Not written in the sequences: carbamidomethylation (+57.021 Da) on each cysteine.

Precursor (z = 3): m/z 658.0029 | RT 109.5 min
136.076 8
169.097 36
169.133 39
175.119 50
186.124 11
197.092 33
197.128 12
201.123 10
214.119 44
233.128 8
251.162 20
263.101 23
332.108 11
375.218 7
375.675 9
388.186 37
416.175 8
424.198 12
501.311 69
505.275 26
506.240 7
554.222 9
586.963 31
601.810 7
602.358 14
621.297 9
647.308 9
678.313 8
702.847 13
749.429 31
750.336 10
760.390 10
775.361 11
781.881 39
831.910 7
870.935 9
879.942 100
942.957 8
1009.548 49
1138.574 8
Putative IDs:
1. VNPVTGHEEPYFTPTKR [confident, 99%]
Formula: C89H134N24O27 | Theoretical neutral mass: 1970.9850 Da | Precursor error: +0.9 ppm | Bonds covered: 8 of 16 | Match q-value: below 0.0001 | Source protein: Anoctamin (TRIADDRAFT_54261, B3RRJ5)
Fragment matches: y1 175.119, y4 501.311, y4²⁺ 251.162, y5 602.358, y6 749.429, y6²⁺ 375.218, y8 1009.548, y8²⁺ 505.275, y11²⁺ 702.847, y13²⁺ 781.881, y15²⁺ 879.942, y15³⁺ 586.963, b2 214.119, y15-H2O²⁺ 870.935, b2-NH3 197.092, a2 186.124, internal-PV-CO 169.133, internal-PV 197.128, internal-VT 201.123, internal-PVTGHE 621.297, Imm-Y 136.076

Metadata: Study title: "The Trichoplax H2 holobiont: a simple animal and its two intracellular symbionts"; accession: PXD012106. The biological material was derived from Trichoplax sp. H2. Experimental condition: material: whole animals. enzyme=trypsin. The measurements used Q Exactive as the mass spectrometer and HCD for fragmentation.